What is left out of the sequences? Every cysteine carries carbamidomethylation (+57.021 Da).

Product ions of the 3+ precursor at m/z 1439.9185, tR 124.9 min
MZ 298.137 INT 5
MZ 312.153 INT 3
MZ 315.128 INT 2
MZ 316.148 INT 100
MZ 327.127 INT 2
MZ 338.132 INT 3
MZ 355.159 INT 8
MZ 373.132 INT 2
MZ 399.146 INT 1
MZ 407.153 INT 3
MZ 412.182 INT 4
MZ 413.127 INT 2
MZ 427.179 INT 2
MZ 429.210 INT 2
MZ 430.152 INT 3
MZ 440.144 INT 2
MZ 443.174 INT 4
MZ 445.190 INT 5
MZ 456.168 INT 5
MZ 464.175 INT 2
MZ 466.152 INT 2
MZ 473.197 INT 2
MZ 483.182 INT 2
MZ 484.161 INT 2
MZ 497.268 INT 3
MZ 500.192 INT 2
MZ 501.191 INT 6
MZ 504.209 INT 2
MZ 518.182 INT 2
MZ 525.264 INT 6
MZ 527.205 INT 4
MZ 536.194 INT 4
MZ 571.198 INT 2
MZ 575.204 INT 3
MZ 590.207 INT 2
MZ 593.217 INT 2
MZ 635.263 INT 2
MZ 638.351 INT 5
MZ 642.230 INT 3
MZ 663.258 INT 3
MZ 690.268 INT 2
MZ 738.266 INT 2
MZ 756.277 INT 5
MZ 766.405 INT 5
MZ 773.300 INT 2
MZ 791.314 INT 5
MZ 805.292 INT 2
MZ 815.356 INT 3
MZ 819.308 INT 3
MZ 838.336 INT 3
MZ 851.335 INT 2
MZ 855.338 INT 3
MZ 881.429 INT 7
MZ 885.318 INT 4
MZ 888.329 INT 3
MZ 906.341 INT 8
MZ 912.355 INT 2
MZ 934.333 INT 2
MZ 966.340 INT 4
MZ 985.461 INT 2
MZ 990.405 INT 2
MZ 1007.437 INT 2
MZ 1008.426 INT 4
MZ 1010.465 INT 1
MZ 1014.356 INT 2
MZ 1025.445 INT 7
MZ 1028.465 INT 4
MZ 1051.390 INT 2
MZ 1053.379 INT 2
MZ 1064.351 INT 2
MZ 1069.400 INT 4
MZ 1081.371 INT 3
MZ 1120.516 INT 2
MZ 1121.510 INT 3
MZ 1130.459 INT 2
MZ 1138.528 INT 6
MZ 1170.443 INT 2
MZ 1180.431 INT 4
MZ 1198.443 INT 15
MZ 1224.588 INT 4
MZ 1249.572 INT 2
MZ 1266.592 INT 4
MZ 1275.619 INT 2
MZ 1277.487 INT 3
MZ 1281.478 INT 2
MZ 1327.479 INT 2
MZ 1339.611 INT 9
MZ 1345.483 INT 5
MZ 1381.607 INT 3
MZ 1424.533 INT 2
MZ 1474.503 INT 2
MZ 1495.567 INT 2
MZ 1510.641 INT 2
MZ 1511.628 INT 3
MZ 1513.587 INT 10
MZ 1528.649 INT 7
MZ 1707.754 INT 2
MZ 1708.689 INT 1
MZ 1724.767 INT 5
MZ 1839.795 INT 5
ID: NEEGAPQEGILQDM(+15.99)PVDPDNEAYEM(+15.99)PSEEGYQDYEPEA
Confidence: good, 90%
Modifications: oxidation on M14 and oxidation on M25; Calculated monoisotopic mass: 4316.7322 Da; Precursor error: +0.3 ppm; Explained intensity: 61%; Bond coverage: 16 of 37; Source protein: Alpha-synuclein (SNCA, P61143); Precursor neutral mass: 4316.734 Da; Order not shown by the fragments: N1-E3, P6-E8, P15-V16, P18-M25, P26-Y31, Q32-Y34, P36-A38
Labelled peaks: 298.137 [y3-H2O], 312.153 [internal-PVD], 315.128 [internal-QEG], 316.148 [y3], 327.127 [internal-PDN], 355.159 [internal-PQE], 373.132 [b3], 407.153 [internal-YQD], 412.182 [internal-PQEG], 413.127 [b4-NH3], 427.179 [y4-H2O], 430.152 [b4], 440.144 [internal-YEM(+15.99)], 443.174 [internal-PSEE], 445.190 [y4], 456.168 [internal-PDNE], 464.175 [internal-GYQD], 473.197 [a5], 483.182 [b5-H2O], 484.161 [b5-NH3], 500.192 [internal-PSEEG], 501.191 [b5], 504.209 [internal-LQDM(+15.99)], 525.264 [internal-PQEGI], 527.205 [internal-PDNEA], 536.194 [internal-QDYE], 663.258 [internal-PSEEGY], 690.268 [internal-PDNEAY], 851.335 [y7], 855.338 [b8], 912.355 [b9], 1007.437 [b10-H2O], 1008.426 [b10-NH3], 1025.445 [b10], 1120.516 [b11-H2O], 1121.510 [b11-NH3], 1138.528 [b11], 1266.592 [b12], 1381.607 [b13], 1495.567 [y13-H2O], 1510.641 [b14-H2O], 1511.628 [b14-NH3], 1513.587 [y13], 1528.649 [b14], 1707.754 [b16-NH3], 1724.767 [b16], 1839.795 [b17]

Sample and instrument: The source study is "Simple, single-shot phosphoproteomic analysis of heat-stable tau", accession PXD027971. Organisms in this study: Macaca mulatta and Rattus norvegicus. Conditions of this sample: material: dorsolateral prefrontal cortex; time: 25.3 years of age; age group: aged; extract: heat-stable fraction, TiO2 phosphopeptide enrichment. The peptides come from proteins digested with trypsin. Acquisition was done on Q Exactive.